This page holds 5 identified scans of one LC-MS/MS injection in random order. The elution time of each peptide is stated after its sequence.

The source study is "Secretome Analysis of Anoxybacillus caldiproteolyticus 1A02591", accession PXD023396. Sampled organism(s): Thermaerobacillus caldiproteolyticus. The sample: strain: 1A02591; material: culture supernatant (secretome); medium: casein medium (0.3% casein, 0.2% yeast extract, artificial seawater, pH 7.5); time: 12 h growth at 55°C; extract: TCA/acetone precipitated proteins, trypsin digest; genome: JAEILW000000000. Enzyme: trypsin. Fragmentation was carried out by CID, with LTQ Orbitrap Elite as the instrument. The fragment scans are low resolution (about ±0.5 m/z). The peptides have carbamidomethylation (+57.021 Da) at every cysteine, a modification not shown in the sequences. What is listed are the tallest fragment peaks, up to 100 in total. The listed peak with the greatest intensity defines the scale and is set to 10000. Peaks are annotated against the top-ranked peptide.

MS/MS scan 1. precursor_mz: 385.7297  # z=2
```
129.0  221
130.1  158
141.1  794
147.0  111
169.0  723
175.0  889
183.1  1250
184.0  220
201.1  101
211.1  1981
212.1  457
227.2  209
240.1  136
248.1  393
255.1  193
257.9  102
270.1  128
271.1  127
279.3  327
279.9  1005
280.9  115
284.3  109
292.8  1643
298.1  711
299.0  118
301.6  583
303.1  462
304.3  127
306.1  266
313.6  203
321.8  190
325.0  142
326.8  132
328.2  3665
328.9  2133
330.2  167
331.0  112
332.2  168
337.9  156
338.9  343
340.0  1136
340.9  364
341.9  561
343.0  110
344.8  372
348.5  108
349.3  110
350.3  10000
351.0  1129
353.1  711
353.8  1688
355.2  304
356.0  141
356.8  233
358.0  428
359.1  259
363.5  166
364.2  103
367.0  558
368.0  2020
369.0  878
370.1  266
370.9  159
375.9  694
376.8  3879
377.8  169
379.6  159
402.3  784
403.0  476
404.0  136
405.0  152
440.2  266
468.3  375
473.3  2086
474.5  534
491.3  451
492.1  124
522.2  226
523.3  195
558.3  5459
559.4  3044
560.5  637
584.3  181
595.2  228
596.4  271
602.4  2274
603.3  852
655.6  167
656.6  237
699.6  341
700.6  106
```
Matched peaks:
- 175.0: y1
- 303.1: y2
- 402.3: y3
- 473.3: y4
- 602.4: y5
- 350.3: y6^2
- 169.0: b2
- 298.1: b3
- 468.3: b5
- 596.4: b6
- 292.8: y5-18^2
- 279.9: b3-18
- 141.1: a2
- 440.2: a5
- 376.8: parent-18^2
- 474.5: y4 13C
- 603.3: y5 13C
Suggested sequence: APEAVKR (very high, 99%)
Recorded at 14.4 min

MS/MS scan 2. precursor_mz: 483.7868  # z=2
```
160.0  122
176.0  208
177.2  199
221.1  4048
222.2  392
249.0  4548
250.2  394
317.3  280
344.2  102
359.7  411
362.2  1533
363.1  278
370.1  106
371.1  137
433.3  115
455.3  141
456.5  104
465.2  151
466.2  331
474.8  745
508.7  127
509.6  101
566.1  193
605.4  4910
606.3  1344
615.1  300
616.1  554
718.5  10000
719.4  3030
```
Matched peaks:
- 605.4: y5
- 718.5: y6
- 359.7: y6^2
- 249.0: b2
- 362.2: b3
- 221.1: a2
- 474.8: parent-18^2
- 363.1: b3 13C
- 606.3: y5 13C
- 719.4: y6 13C
Suggested sequence: TFLPYVVK (very high, 99%)
Recorded at 83.0 min

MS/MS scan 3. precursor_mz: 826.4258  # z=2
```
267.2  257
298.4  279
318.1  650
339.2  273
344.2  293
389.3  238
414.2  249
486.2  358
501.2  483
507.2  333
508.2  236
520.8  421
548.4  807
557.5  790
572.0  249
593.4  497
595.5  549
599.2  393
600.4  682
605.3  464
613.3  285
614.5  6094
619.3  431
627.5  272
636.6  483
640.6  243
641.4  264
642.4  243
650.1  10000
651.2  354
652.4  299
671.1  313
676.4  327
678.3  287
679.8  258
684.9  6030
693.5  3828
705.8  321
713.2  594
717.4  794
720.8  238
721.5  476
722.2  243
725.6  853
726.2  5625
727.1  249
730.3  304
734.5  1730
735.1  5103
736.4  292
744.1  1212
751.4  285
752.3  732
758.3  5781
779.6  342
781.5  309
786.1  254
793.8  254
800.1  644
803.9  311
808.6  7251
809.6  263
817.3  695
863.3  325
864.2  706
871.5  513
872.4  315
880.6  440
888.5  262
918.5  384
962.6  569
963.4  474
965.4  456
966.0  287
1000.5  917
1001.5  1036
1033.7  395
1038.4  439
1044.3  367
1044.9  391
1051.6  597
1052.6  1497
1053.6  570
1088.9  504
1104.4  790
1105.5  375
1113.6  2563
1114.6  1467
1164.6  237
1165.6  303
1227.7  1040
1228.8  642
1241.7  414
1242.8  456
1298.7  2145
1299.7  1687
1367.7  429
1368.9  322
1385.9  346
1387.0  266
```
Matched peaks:
- 267.2: y2
- 918.5: y8
- 1104.4: y10
- 298.4: b3
- 548.4: b5
- 619.3: b6
- 871.5: b8
- 1000.5: b9
- 1113.6: b10
- 1227.7: b11
- 614.5: b11^2
- 1298.7: b12
- 650.1: b12^2
- 693.5: b13^2
- 744.1: b14^2
- 725.6: y13-18^2
- 1367.7: b13-18
- 734.5: y13^2 or b7
- 872.4: b8 13C
- 1105.5: y10 13C
- 1114.6: b10 13C
- 1228.8: b11 13C
- 1299.7: b12 13C
Suggested sequence: ALILHADHELNASTF (very high, 99%)
Recorded at 78.3 min

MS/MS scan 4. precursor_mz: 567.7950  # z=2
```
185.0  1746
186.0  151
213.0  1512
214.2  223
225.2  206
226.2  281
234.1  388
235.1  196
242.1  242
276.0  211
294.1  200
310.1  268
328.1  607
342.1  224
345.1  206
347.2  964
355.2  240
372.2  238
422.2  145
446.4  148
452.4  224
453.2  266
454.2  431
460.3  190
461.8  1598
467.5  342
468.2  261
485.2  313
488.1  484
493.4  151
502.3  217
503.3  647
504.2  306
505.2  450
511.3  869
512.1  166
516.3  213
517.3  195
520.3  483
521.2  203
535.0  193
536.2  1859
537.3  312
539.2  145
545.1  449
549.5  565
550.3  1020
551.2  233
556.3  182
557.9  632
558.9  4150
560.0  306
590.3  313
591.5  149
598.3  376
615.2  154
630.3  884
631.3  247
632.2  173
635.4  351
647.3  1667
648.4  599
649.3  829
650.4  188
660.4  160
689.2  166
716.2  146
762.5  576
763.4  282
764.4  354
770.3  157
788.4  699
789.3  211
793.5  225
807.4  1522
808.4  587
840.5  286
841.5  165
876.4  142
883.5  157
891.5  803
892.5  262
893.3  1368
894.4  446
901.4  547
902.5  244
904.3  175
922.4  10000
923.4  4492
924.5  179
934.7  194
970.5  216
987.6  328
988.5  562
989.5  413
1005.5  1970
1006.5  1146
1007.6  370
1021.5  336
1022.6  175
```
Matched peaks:
- 234.1: y2
- 347.2: y3
- 503.3: y5
- 590.3: y6
- 647.3: y7
- 807.4: y8
- 922.4: y9
- 461.8: y9^2
- 1021.5: y10
- 511.3: y10^2
- 213.0: b2
- 328.1: b3
- 488.1: b4
- 788.4: b8
- 901.4: b9
- 988.5: b10
- 485.2: y5-18
- 630.3: y7-17
- 310.1: b3-18
- 185.0: a2
- 558.9: parent-18^2
- 591.5: y6 13C
- 631.3: y7-17 13C
- 648.4: y7 13C
- 808.4: y8 13C
- 902.5: b9 13C
- 923.4: y9 13C
- 989.5: b10 13C
- 1022.6: y10 13C
Suggested sequence: LVDCGSGVLSK (very high, 99%)
Recorded at 45.0 min

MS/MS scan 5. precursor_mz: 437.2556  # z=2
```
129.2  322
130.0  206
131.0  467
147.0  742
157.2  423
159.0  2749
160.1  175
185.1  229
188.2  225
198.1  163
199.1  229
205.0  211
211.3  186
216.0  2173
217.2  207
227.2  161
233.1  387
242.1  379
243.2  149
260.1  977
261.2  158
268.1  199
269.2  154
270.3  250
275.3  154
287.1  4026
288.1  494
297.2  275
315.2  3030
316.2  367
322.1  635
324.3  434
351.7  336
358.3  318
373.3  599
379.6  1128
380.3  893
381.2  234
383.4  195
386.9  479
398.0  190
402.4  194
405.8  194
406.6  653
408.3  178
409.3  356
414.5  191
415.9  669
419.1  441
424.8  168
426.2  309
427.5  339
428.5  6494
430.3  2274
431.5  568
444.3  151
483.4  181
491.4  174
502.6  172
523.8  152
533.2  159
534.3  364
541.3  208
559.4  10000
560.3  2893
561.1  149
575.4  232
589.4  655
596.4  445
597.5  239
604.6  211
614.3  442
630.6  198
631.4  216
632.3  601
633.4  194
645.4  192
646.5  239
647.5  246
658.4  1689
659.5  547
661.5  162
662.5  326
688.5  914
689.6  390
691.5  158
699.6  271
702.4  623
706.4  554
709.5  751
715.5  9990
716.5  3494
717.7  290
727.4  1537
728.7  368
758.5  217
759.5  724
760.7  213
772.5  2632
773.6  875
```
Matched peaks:
- 260.1: y2
- 373.3: y3
- 430.3: y4
- 559.4: y5
- 658.4: y6
- 715.5: y7
- 772.5: y8
- 159.0: b2
- 216.0: b3
- 315.2: b4
- 614.3: b7
- 727.4: b8
- 541.3: y5-18
- 297.2: b4-18
- 426.2: b5-18
- 709.5: b8-18
- 188.2: a3
- 428.5: parent-18^2
- 431.5: y4 13C
- 560.3: y5 13C
- 659.5: y6 13C
- 716.5: y7 13C
- 773.6: y8 13C
Suggested sequence: TGGVEGLLK (very high, 99%)
Recorded at 61.9 min